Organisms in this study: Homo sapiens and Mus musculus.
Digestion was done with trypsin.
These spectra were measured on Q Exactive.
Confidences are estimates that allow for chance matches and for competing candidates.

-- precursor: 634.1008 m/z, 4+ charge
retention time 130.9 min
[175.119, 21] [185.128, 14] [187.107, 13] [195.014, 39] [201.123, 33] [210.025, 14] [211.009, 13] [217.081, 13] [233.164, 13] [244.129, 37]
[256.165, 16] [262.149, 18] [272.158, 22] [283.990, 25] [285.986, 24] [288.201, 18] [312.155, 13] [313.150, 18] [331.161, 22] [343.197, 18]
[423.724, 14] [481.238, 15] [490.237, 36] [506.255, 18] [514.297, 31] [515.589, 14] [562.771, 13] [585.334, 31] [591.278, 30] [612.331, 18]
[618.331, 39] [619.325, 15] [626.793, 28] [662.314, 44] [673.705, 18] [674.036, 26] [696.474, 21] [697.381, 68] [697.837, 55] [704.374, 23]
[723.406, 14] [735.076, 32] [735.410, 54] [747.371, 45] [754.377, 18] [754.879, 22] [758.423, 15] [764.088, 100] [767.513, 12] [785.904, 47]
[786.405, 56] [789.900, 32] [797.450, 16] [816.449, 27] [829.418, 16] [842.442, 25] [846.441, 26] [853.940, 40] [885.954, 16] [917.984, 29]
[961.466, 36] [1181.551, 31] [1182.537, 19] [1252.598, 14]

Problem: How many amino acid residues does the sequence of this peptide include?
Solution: Length: 25 residues.

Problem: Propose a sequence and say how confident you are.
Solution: SGVSLAALKKALAAAGYDVEKNNSR
P(correct): 0.99

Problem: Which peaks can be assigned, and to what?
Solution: y22³⁺ (764.088) | y20³⁺ (697.381) | y13²⁺ (697.837) | y21³⁺ iso1 (735.410) | y6 (747.371) | y12²⁺ (662.314) | y16²⁺ (853.940) | y5 (618.331) | b3 (244.129) | y8 (961.466) | y4 (490.237) | internal-SL (201.123) | y15²⁺ (789.900) | y21³⁺ (735.076) | y10 (1181.551) | y10²⁺ (591.278) | y17²⁺ (917.984) | y11²⁺ (626.793) | y7 (846.441) | y19³⁺ iso1 (674.036) | internal-SLA (272.158) | y14²⁺ iso1 (754.879) | b4 (331.161) | y1 (175.119) | b4-H2O (313.150) | y14²⁺ (754.377) | y2 (262.149) | y19³⁺ (673.705) | internal-SLAA (343.197) | y17³⁺ (612.331) | y7-NH3 (829.418) | internal-LAA (256.165) | y8²⁺ (481.238) | internal-LA (185.128) | y11 (1252.598) | y7²⁺ (423.724) | y9²⁺ (562.771) | internal-VS (187.107)

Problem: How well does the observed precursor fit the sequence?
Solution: m/z calculated: 634.0988. Resulting error: +3.2 ppm.